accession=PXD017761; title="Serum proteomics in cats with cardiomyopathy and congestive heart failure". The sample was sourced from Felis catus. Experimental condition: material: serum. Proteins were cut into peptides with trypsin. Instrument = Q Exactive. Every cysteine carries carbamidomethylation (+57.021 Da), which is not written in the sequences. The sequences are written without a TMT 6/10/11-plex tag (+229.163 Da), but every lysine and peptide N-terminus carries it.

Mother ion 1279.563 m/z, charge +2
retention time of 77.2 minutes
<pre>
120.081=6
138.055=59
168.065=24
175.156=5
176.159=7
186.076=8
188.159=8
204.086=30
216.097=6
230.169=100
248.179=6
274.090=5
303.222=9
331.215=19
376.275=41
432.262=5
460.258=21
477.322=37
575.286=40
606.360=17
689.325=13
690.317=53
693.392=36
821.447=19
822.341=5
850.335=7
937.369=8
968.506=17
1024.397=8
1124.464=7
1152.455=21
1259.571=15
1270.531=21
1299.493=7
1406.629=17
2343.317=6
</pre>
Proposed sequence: TEN[Deamidated]DCSSQFCMFQSETK
Reliability: confident
PTMs: deamidation on N3 | Elemental formula: C100[13C]8H166N24[15N]2O39S3 | Calculated mass: 2557.1177 Da | Matched intensity: 75% | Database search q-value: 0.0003 | Protein: Serotransferrin (TF, A0ABI7XZV6) | Residues: 640-656 | Taxon: Felis catus | Order not fixed by the main ion series: C10-M11
Fragment annotation:
| m/z | ion |
|---|---|
| 376.275 | y1 |
| 477.322 | y2 |
| 606.360 | y3 |
| 693.392 | y4 |
| 821.447 | y5 |
| 968.506 | y6 |
| 1259.571 | y8 |
| 1406.629 | y9 |
| 331.215 | b1 |
| 460.258 | b2 |
| 575.286 | b3 |
| 690.317 | b4 |
| 850.335 | b5 |
| 937.369 | b6 |
| 1024.397 | b7 |
| 1152.455 | b8 |
| 303.222 | a1 |
| 432.262 | a2 |
| 822.341 | a5 |
| 1124.464 | a8 |
| 1270.531 | p-18^2 |
| 216.097 | SQ internal |
| 120.081 | immonium F |
| 230.169 | whole tag |